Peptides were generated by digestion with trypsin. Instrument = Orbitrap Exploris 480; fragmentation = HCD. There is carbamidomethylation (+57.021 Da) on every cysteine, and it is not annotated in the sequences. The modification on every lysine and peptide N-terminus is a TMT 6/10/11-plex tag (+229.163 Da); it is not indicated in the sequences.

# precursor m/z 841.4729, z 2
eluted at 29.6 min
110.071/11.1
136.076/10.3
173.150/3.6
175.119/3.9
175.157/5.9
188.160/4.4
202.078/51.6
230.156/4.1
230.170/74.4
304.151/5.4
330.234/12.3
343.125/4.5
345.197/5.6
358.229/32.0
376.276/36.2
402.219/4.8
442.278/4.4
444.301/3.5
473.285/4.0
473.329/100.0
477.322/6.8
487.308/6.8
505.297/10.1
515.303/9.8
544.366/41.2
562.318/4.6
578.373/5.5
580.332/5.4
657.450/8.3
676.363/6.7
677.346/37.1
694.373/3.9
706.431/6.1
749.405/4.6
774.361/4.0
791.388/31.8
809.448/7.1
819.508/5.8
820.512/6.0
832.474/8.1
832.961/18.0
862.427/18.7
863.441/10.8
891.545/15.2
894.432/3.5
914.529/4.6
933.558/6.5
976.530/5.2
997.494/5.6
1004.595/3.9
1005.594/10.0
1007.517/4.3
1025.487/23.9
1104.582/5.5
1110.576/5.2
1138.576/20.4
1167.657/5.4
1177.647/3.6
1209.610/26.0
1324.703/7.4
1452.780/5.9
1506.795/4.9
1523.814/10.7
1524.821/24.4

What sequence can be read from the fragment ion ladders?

A precursor at m/z 841.4729 with charge 2+ means a neutral mass of 1680.931 Da.

Take water plus a proton (19.018) as the start and read the y series from the C-terminus:
y1 376.276: +357.258 = K(+229.16)
y2 473.329: +97.053 = P
y3 544.366: +71.037 = A
y4 657.450: +113.084 = L/I
y5 820.512: +163.062 = Y
y6 891.545: +71.033 = A
y7 1005.594: +114.049 = N
y9 1177.647: +172.053 = a gap (could be D + G, in either order)
y10 1324.703: +147.056 = F
Remaining mass between the last y ion and MH+: 357.24 = Q with the terminal +229.16

b ladder as read from the N-terminus, with a proton (1.007) as the base:
b1 358.229: +357.222 = Q with the terminal +229.16
b2 505.297: +147.068 = F
b3 562.318: +57.021 = G
b4 677.346: +115.028 = a mass that would fit D
b5 791.388: +114.042 = N
b6 862.427: +71.039 = A
b7 1025.487: +163.060 = Y
b8 1138.576: +113.089 = L/I
b9 1209.610: +71.034 = A
Whole peptide (MH+, less water) minus the last b ion: 454.32 = a gap (could be K(+229.16) + P, in either order)

Together the steps give QFG[115.028]NAYLAPK, with each open stretch written as its mass. I and L are not distinguished.

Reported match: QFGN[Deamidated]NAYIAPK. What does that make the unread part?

115.028 = N[Deamidated] (calculated 115.027)
Whole peptide: calculated 1680.924 Da, measured 1680.931.

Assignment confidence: 0.95
Assigned peaks:
376.276	y1+
473.329	y2+
544.366	y3+
657.450	y4+
820.512	y5+
891.545	y6+
1005.594	y7+
1177.647	y9+
1324.703	y10+
358.229	b1+
505.297	b2+
562.318	b3+
677.346	b4+
791.388	b5+
862.427	b6+
1025.487	b7+
1138.576	b8+
1209.610	b9+
774.361	b5-NH3+
330.234	a1+
997.494	a7+
1110.576	a8+
832.961	parent-NH3++
136.076	imm(Y)
230.170	intact tag